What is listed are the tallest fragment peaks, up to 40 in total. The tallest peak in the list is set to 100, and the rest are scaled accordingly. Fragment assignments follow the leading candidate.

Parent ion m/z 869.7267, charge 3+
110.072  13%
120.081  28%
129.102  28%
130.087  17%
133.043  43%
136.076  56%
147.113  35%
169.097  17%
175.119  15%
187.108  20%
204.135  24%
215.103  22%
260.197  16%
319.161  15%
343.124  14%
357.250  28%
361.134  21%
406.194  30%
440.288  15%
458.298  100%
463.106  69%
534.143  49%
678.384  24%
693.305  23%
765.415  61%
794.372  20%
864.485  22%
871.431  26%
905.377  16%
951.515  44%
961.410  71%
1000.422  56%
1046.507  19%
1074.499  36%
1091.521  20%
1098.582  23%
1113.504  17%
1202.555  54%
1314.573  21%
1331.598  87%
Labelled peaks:
110.07  H immonium
129.10  y1-H2O+
130.09  y1-NH3+
136.08  Y immonium
147.11  y1+
187.11  y2-NH3+
204.14  y2+
319.16  y3+
406.19  y4+
693.31  y7+
961.41  b8+
1000.42  y10+
1046.51  a9+
1074.50  b9+
1113.50  y11+
1202.56  b10+
1314.57  b11-NH3+
1331.60  b11+
Candidate sequences:
* INNHEHTDLQEYIGSYATDSN(deam)GK - 98%
Elemental formula: C110H163N31O43; Theoretical neutral mass: 2606.1521 Da; Error: +2.4 ppm; Matched intensity: 47%; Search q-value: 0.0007; Order not shown by the fragments: I1-D8, G14-Y16, A17-D19

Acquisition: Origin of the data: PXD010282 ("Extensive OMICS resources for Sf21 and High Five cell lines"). The study's record names Spodoptera frugiperda and Trichoplusia ni. Sample details: strain: Sf21; material: cells; extract: tryptic peptides, high pH reversed-phase prefractionated; method: MaxQuant Andromeda peak list, HCD FTMS. Digest: trypsin. Processing: isotope clusters collapsed and converted to charge 1; other peaks left as measured.